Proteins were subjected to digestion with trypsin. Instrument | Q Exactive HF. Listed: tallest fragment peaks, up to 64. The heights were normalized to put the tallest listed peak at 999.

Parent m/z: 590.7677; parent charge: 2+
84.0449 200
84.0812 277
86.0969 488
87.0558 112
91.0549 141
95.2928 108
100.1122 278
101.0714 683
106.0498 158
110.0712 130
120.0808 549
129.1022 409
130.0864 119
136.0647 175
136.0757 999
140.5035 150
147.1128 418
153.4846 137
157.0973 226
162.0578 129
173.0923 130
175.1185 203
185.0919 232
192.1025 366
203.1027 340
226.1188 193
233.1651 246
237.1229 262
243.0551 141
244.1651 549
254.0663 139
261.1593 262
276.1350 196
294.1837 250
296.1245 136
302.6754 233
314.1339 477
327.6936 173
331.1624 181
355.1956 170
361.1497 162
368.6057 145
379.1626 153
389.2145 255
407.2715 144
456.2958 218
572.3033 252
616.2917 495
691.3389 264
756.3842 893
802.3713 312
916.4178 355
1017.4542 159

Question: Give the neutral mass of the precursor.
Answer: The neutral mass is 1179.521 Da, from (m/z − 1.00728) × 2.

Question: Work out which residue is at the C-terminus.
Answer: K, that is, lysine.

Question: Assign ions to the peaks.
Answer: [(147.1128, "y1+"), (244.1651, "y2+"), (616.2917, "y6+"), (802.3713, "y7+"), (916.4178, "y8+"), (1017.4542, "y9+"), (379.1626, "b3+"), (129.1022, "y1-H2O+"), (130.0864, "y1-NH3+"), (355.1956, "y3-H2O+"), (361.1497, "b3-H2O+"), (237.1229, "a2+"), (84.0449, "E-H2O immonium"), (84.0812, "K-NH3 immonium"), (87.0558, "N immonium"), (136.0757, "Y immonium")]

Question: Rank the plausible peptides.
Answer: YTNWGADEPK
Certainty: 0.99
Alternative assignments: n/a

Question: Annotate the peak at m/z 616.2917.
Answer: The peak at m/z 616.2917 is assigned to y6+, which represents the last 6 residues (GADEPK), charge 1+.

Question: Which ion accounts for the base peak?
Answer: Assignment for m/z 136.0757: Y immonium, i.e. the immonium ion of tyrosine.

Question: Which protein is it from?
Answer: Macrophage mannose receptor 1 (Mrc1, Q61830), residues 1175 to 1184.

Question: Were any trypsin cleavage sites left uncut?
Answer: Zero missed sites.